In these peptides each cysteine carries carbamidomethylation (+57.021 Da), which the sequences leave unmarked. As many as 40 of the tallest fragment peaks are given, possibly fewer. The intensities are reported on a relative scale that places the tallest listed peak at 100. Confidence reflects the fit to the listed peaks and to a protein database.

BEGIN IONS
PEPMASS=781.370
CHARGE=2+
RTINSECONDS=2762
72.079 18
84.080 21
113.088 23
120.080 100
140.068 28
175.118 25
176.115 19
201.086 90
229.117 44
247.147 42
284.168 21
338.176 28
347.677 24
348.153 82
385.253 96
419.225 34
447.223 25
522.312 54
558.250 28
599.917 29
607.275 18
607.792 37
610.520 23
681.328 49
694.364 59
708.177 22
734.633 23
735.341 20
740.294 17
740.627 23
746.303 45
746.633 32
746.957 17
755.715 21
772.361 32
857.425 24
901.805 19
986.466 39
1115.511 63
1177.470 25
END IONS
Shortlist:
* AEFVEEYGDHPIR | 99%
Mods: none; Share of listed intensity explained: 64%; Bonds covered: 9 of 12; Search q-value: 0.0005; Source protein: Uncharacterized protein (HFX_2807, I3R8C0); Residues: 39-51; Protein's organism: Haloferax mediterranei
Annotated peaks: imm. V at 72.079; imm. F at 120.080; y1 at 175.118; b2 at 201.086; int(VE) at 229.117; b3 at 348.153; y3 at 385.253; a4 at 419.225; b4 at 447.223; y4 at 522.312; y9++ at 558.250; y10++ at 607.792; y11++ at 681.328; y6 at 694.364; precursor-H2O++ at 772.361; y7 at 857.425; y8 at 986.466; y9 at 1115.511; b10 at 1177.470

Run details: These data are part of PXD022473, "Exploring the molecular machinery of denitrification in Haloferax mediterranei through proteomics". Sample source (organism): Haloferax mediterranei ATCC 33500. The study characterises the membrane proteome of the haloarchaeon Haloferax mediterranei grown anaerobically with nitrate (denitrifying conditions). Membranes were solubilised with Triton X-100 into micelles, which were enriched for denitrification enzymes by two anion-exchange chromatography steps, and the crude extract and eluates were analysed by LC-MS/MS. Experimental condition: strain: R-4 (ATCC 33500); material: membrane fraction (detergent micelles); genotype: wild type; treatment: anaerobic with 50 mM nitrate (denitrifying); time: 6 days anaerobic incubation; medium: 20% salt water with 0.5% yeast extract; extract: Triton X-100 solubilised membrane proteins; method: reversed-phase peptide LC, positive ESI QTOF, Auto MS/MS. Proteins were digested with trypsin. The peptide ions were fragmented by CID.